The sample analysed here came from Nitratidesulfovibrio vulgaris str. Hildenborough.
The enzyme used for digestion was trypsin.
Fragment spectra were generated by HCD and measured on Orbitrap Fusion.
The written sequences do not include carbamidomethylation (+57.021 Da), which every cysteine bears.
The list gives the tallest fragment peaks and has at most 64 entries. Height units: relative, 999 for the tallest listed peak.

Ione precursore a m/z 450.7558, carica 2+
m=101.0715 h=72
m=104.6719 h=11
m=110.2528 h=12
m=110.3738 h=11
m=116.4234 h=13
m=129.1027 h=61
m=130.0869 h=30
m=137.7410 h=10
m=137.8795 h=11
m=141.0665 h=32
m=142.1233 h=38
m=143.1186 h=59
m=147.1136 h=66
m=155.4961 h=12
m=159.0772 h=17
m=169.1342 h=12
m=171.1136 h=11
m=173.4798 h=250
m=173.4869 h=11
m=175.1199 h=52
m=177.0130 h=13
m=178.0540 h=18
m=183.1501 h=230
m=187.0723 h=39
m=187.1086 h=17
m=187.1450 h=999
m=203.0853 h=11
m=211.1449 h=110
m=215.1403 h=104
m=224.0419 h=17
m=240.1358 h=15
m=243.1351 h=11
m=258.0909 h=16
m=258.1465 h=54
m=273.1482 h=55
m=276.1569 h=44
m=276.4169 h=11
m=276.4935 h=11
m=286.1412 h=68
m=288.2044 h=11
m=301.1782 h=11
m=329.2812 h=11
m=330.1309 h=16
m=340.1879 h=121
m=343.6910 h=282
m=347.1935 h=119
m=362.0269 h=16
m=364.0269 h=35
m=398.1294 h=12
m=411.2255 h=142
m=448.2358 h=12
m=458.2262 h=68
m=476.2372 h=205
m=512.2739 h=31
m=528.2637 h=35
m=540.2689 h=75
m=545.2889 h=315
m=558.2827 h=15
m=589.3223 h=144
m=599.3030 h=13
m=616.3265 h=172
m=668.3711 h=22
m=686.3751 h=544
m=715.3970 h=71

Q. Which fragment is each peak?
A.
mz,ion
147.1136,y1 +K
276.1569,y2 +E
347.1935,y3 +A
476.2372,y4 +E
589.3223,y5 +I
686.3751,y6 +P
343.6910,y6++
215.1403,b2 +TI
129.1027,y1-H2O
130.0869,y1-NH3
258.1465,y2-H2O
458.2262,y4-H2O
668.3711,y6-H2O
187.1450,a2
183.1501,internal-IP-CO
211.1449,internal-IP
243.1351,internal-IE
330.1309,internal-EAE
340.1879,internal-PIE
411.2255,internal-PIEA
540.2689,internal-PIEAE

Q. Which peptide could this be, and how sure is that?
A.
- TIPIEAEK [0.99]
Likely co-fragmented peptide: ADVAPCIR/2 at m/z 451.23, with y1 175.1199, b2 187.0723, b3 286.1412, y2 288.2044, y3 448.2358, y4 545.2889, y5 616.3265, y6 715.3970